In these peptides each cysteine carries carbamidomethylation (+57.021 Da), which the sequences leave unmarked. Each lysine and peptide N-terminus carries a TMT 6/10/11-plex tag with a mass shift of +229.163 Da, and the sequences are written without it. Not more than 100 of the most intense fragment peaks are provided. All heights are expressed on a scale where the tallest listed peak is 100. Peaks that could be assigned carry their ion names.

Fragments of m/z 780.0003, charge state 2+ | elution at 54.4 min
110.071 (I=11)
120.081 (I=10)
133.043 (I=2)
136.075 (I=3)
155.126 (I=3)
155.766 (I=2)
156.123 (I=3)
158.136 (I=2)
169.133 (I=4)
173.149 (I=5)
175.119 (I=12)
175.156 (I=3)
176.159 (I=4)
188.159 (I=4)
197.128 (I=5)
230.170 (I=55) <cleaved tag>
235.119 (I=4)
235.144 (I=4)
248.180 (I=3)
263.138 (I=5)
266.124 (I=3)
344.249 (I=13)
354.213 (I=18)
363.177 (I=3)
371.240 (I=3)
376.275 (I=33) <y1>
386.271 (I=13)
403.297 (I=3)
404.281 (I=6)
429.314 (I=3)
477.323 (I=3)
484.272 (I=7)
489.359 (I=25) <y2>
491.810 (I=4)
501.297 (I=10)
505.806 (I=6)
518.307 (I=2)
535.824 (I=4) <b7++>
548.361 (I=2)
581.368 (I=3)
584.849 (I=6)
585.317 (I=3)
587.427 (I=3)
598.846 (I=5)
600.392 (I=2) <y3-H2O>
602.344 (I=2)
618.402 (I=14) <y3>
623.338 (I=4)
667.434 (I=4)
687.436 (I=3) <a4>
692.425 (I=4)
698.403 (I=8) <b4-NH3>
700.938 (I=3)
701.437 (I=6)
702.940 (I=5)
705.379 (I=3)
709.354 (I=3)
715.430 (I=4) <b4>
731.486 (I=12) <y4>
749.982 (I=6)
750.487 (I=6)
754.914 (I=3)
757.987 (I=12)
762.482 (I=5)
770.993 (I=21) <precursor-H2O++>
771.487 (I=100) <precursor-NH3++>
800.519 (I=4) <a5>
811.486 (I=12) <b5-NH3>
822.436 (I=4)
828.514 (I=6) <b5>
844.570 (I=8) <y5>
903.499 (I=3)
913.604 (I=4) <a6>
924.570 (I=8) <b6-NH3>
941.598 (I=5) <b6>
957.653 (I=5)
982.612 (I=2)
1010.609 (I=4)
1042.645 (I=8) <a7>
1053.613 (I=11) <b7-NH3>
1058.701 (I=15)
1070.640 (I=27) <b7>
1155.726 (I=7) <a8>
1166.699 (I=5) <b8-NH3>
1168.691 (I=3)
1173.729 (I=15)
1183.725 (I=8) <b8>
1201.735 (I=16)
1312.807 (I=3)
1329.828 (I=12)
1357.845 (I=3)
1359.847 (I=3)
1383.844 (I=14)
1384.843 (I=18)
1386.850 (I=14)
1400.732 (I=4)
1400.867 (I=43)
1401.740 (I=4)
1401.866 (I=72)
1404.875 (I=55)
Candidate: SRLELLELK
Posterior probability: 55%
Close rivals: RSLELLELK (20%); SRELLLELK (20%)
These differ by one swap of neighbours.
Measured neutral mass: 1557.986 Da

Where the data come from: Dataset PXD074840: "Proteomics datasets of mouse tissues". Organism(s): Mus musculus. The sample: strain: C57BL/6N; sex: male and female mixed in TMT set. Protease: trypsin. Acquisition: HCD on Orbitrap Exploris 240.